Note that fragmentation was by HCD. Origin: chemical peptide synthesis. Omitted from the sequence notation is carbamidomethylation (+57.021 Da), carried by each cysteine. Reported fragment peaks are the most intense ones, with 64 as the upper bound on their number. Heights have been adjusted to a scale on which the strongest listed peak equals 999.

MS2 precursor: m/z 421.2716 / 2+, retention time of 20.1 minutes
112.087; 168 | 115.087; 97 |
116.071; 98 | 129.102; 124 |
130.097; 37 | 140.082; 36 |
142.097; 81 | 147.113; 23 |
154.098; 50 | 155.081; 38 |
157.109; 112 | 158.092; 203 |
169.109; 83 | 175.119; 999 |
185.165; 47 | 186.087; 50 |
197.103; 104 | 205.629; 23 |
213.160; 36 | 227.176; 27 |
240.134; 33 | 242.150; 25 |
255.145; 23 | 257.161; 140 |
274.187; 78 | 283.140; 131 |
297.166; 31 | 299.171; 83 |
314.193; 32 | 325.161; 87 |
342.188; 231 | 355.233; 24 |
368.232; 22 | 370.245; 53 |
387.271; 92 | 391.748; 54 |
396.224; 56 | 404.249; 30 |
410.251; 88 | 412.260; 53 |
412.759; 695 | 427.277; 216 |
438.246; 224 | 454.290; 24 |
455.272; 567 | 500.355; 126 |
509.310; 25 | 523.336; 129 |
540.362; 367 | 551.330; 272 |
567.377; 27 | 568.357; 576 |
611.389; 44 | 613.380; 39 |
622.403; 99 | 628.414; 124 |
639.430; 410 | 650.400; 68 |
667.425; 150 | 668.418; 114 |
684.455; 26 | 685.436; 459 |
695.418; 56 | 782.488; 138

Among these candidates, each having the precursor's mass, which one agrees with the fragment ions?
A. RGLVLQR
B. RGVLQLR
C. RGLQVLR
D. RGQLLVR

Option D: RGQLLVR. b and y ion matches: 4 for A, 4 for B, 6 for C and 10 for D.

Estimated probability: 99%
Ions assigned: 175.119 -> y1; 274.187 -> y2; 387.271 -> y3; 500.355 -> y4; 628.414 -> y5; 685.436 -> y6; 342.188 -> b3; 455.272 -> b4; 568.357 -> b5; 667.425 -> b6; 157.109 -> y1-18; 158.092 -> y1-17; 257.161 -> y2-17; 370.245 -> y3-17; 611.389 -> y5-17; 197.103 -> b2-17; 325.161 -> b3-17; 438.246 -> b4-17; 551.330 -> b5-17; 650.400 -> b6-17; 314.193 -> a3; 427.277 -> a4; 540.362 -> a5; 639.430 -> a6; 412.759 -> prec-17(2+); 185.165 -> internal-LV-28; 186.087 -> internal-GQ; 213.160 -> internal-LV; 227.176 -> internal-LL; 242.150 -> internal-QL; 299.171 -> internal-GQL; 355.233 -> internal-QLL; 112.087 -> imm(R-17)